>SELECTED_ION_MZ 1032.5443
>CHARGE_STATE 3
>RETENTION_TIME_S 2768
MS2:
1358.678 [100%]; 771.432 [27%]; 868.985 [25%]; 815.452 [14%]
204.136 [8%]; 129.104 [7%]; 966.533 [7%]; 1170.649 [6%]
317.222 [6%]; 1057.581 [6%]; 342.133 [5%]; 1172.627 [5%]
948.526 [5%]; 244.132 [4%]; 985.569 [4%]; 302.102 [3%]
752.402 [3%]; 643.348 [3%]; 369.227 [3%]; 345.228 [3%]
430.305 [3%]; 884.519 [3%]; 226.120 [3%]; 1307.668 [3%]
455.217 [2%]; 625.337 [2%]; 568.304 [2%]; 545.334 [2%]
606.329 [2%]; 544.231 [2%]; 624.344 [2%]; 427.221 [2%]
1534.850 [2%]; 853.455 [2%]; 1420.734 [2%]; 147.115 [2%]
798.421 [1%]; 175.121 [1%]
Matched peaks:
129.104: y1-H2O
147.115: y1
204.136: y2
317.222: y3
342.133: PED internal
430.305: y4
455.217: IPED internal
545.334: y5
568.304: PEDIL internal
771.432: y7
868.985: y16-NH3++
884.519: y8
985.569: y9
1170.649: y11
Best hit: LMDTSLDKFYKQVIDKGQTIPEDILGK, 0.90
Formula: C139H227N33O44S
Precursor error: -4.8 ppm
Intensity explained: 36%
Protein match: Dual specificity mitogen-activated protein kinase kinase 6 (MAP2K6, P52564)
Observed mass: 3094.611 Da
Order not shown by the fragments: L1-K16, G17-Q18, P21-E22

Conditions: Species: Homo sapiens. Dissociation method: HCD.